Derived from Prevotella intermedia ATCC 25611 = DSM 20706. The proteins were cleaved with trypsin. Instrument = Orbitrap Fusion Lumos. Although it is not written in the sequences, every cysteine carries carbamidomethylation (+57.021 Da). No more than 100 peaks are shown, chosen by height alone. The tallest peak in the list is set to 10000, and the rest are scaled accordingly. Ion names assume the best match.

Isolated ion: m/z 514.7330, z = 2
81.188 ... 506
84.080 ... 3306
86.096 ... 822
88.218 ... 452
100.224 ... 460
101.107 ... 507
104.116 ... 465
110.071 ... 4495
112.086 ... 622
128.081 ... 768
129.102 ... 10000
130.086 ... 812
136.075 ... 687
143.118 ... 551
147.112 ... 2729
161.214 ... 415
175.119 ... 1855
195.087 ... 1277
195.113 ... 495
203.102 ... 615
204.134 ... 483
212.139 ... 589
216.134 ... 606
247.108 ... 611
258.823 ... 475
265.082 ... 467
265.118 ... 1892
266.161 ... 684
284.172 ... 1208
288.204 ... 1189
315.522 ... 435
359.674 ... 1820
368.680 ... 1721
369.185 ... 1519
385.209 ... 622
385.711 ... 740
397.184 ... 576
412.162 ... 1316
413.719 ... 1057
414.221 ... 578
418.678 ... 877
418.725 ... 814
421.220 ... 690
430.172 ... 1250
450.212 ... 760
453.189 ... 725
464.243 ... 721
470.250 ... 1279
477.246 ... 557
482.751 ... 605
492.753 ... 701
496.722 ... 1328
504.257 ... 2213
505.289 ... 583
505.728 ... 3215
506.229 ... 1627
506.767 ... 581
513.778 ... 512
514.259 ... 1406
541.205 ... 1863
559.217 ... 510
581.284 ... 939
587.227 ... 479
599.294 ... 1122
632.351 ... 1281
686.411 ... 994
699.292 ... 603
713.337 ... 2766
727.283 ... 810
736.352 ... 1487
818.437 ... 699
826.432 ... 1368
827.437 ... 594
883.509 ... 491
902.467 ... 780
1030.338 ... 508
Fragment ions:
- 84.080: K-17 immonium
- 101.107: K immonium
- 110.071: H immonium
- 129.102: y1-18
- 130.086: y1-17
- 136.075: Y immonium
- 147.112: y1
- 265.118: a2
- 266.161: y2-18
- 284.172: y2
- 359.674: y5-18(2+)
- 368.680: y5(2+)
- 369.185: y5(2+) iso1
- 412.162: b3-18
- 430.172: b3
- 450.212: y6(2+)
- 453.189: int. HEW
- 470.250: y3
- 505.728: precursor-18(2+)
- 506.229: precursor-18(2+) iso1
- 541.205: b4-18
- 559.217: b4
- 581.284: y4-18
- 599.294: y4
- 727.283: b5-18
- 736.352: y5
Hits:
1) EYHEWHK: confident
PTMs: none
Share of listed intensity explained: 55%
Backbone bonds with an ion: 6 of 6
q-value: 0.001
Neutral mass: 1027.451 Da
Order not shown by the fragments: none